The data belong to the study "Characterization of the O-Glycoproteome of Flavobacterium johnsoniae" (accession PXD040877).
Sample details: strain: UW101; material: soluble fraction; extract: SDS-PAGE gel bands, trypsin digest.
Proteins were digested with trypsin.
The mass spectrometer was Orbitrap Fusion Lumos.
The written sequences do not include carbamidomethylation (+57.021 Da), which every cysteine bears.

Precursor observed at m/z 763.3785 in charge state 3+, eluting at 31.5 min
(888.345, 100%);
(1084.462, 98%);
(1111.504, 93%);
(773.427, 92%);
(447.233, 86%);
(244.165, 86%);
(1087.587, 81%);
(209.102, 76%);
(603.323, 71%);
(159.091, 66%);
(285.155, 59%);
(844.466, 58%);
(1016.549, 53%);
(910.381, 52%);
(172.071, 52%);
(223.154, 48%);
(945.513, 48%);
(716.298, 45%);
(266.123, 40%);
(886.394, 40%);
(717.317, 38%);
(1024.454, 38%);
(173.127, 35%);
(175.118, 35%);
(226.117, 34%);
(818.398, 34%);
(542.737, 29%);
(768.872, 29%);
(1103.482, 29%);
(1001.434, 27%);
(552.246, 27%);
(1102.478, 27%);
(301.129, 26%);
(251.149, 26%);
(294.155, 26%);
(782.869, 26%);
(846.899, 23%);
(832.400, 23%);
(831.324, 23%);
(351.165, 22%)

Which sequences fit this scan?
AHGFSSEN(deam)GITVAATAGIGVHYK
Confidence in the match: 95%

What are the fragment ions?
b2: 209.10
b3: 266.12
int. GVH: 294.16
int. HY: 301.13
y3: 447.23
b11-H2O++: 542.74
y5: 603.32
b7: 716.30
y7: 773.43
b8: 831.32
y8: 844.47
b9: 888.35
y9: 945.51
b10: 1001.43
y10: 1016.55
b11-H2O: 1084.46
y11: 1087.59
b11: 1102.48
b11 isotope: 1103.48

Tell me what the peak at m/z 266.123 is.
Peak m/z 266.123 -> b3: the first 3 residues (AHG), charge 1+.

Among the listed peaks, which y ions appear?
y3, y5, y7, y8, y9, y10 and y11.

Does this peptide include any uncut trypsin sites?
None.